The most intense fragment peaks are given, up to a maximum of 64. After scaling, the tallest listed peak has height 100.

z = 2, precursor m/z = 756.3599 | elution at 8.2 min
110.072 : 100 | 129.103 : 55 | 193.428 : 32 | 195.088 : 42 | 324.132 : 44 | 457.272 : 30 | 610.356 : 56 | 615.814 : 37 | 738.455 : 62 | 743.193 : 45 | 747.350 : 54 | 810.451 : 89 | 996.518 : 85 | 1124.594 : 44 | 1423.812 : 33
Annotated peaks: 457.272 is y5; 810.451 is y9; 996.518 is y11; 129.103 is y1-H2O; 747.350 is precursor-H2O(2+)
Call: NSGEGAGEGPAQGVGPK
Estimated confidence: weak
Precursor neutral mass: 1510.705 Da

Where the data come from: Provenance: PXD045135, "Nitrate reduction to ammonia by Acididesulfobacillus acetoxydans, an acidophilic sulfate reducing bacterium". Sample from Acididesulfobacillus acetoxydans. Sample details: strain: DSM 29876; material: cells; medium: anoxic basal medium with glycerol and yeast extract; time: mid-exponential phase; treatment: nitrate as electron acceptor (20 mM nitrate). The peptides come from proteins digested with trypsin. The mass spectrometer used was Orbitrap Exploris 480, with HCD as the fragmentation method.